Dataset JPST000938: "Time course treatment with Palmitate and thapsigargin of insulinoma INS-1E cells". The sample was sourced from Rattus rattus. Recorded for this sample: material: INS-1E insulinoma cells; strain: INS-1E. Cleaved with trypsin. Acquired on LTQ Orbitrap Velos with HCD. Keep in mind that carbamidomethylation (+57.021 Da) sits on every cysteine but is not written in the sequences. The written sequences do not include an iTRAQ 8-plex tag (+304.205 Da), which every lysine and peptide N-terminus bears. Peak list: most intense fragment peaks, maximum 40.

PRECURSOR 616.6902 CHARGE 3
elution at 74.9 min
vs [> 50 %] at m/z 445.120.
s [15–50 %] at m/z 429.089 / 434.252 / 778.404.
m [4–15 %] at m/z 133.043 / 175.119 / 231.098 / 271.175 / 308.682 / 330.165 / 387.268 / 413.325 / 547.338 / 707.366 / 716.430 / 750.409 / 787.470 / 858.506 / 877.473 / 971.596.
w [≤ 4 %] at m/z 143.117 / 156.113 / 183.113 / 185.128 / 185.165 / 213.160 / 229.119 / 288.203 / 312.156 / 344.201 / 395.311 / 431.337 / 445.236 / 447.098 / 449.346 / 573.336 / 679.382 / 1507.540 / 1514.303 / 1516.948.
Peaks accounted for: 175.119 y1 +R, 288.203 y2 +I, 387.268 y3 +V, 716.430 y6 +VTE, 787.470 y7 +A, 858.506 y8 +A, 971.596 y9 +L, 434.252 b1 +E, 547.338 b2 +I, 707.366 b3 +C, 778.404 b4 +A, 877.473 b5 +V, 271.175 y2-NH3, 679.382 a3, 750.409 a4, 312.156 internal VTE-H2O, 330.165 internal VTE, 133.043 imm C(cam)
Possible sequences:
1. EICAVLAAVTEVIR (confidence 99%)
Chemical formula: C74[13C]7H142N21[15N]O24S
Theoretical neutral mass: 1847.0493 Da
Precursor mass error: -0.3 ppm
Matched intensity: 43%
Source protein: Ribosomal RNA processing 12 (Rrp12, M0R3M8)
Residues whose order the peaks leave open: V9-E11